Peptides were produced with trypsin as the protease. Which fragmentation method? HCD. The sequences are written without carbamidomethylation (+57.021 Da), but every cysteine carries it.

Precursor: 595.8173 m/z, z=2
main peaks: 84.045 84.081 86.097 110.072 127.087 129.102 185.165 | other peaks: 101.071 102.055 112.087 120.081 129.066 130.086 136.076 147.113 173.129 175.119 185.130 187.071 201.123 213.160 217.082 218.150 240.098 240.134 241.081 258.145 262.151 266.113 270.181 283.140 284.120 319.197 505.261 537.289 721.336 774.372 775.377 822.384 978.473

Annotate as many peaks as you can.
E-H2O immonium (84.045), K-NH3 immonium (84.081), L/I immonium (86.097), E immonium (102.055), y1-H2O (129.102), y1-NH3 (130.086), y1 (147.113), a2 (185.165), internal-EG (187.071), y2-NH3 (201.123), b2 (213.160), internal-SE (217.082), y2 (218.150), internal-GVT-H2O (240.134), internal-GVT (258.145), b3 (270.181), y3 (319.197), y5 (505.261), y7 (721.336), y8 (822.384), y10 (978.473)

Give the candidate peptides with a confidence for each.
VIGVTSEGETAK (prob. 99%)

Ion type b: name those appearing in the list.
b2 and b3.

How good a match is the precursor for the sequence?
theoretical_mz=595.8168; error=+0.9 ppm.

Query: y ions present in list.
y1, y2, y3, y5, y7, y8 and y10.

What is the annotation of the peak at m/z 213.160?
The peak at m/z 213.160 is b2: the first 2 residues (VI), charge 1+.